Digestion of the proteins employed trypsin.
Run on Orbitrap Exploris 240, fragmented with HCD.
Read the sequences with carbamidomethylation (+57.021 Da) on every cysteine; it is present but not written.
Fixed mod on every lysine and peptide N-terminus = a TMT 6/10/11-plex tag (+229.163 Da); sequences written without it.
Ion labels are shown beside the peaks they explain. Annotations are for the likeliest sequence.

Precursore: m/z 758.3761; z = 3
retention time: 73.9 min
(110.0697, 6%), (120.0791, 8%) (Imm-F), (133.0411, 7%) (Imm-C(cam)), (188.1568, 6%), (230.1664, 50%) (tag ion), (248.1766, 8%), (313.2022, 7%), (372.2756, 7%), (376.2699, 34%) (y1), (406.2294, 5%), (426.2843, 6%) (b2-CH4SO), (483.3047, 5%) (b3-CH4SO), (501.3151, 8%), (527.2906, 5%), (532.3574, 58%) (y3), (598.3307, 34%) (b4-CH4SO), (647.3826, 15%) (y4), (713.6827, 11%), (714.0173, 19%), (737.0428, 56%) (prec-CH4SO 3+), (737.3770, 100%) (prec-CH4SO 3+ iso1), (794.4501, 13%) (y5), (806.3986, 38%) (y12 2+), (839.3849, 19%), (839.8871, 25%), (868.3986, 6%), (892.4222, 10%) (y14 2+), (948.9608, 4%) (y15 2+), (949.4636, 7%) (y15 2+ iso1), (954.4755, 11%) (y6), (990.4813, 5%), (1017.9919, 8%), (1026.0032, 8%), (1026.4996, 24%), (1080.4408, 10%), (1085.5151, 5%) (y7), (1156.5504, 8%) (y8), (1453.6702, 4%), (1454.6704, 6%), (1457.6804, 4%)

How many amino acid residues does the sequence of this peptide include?
Residues: 16.

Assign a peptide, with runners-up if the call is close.
M(+15.99)LGN(+0.98)GRLEAMCFDGVK (0.98)

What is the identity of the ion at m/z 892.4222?
m/z 892.4222 represents y14 2+, namely the last 14 residues (GNGRLEAMCFDGVK), charge 2+.

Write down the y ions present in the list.
y1, y3, y4, y5, y6, y7, y8, y12, y14 and y15.

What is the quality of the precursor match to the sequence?
With a calculated m/z of 758.3879, the error comes to -15.6 ppm.